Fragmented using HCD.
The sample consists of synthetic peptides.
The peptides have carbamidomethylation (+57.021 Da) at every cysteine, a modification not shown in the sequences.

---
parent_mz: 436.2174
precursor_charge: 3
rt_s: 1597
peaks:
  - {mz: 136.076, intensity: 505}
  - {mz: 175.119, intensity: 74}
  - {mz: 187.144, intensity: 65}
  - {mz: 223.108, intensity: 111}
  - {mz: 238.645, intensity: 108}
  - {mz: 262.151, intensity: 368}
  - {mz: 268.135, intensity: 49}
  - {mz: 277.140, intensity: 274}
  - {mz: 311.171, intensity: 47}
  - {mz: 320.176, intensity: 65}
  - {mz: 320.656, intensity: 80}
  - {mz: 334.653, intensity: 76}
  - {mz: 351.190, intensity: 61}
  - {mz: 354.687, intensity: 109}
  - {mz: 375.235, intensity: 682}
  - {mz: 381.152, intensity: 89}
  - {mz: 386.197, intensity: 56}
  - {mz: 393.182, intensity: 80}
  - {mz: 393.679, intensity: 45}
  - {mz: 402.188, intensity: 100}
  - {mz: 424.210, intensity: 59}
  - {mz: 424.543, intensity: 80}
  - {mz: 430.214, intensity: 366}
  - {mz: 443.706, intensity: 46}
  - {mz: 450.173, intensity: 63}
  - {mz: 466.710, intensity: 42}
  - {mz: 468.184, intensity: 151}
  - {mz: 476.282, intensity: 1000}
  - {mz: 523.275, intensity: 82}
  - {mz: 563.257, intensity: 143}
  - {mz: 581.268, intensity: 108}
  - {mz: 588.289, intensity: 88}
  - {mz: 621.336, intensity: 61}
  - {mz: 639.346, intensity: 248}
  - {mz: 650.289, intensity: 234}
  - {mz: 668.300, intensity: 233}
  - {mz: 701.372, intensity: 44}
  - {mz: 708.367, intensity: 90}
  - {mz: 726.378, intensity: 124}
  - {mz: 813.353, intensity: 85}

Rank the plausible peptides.
#1 DQHSISYTLSR, probability 0.99

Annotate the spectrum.
- y1, 175.119
- y2, 262.151
- y3, 375.235
- y4, 476.282
- y4 2+, 238.645
- y5, 639.346
- y5 2+, 320.176
- y6, 726.378
- b3, 381.152
- b4, 468.184
- b5, 581.268
- b6, 668.300
- b6 2+, 334.653
- b8 2+, 466.710
- y5-H2O, 621.336
- y5-H2O 2+, 311.171
- y6-H2O, 708.367
- y6-H2O 2+, 354.687
- y9-H2O 2+, 523.275
- b4-H2O, 450.173
- b5-H2O, 563.257
- b6-H2O, 650.289
- b7-H2O, 813.353
- precursor-H2O 3+, 430.214
- Imm-Y, 136.076

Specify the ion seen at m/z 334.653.
The ion b6 2+ accounts for m/z 334.653: the first 6 residues (DQHSIS), charge 2+.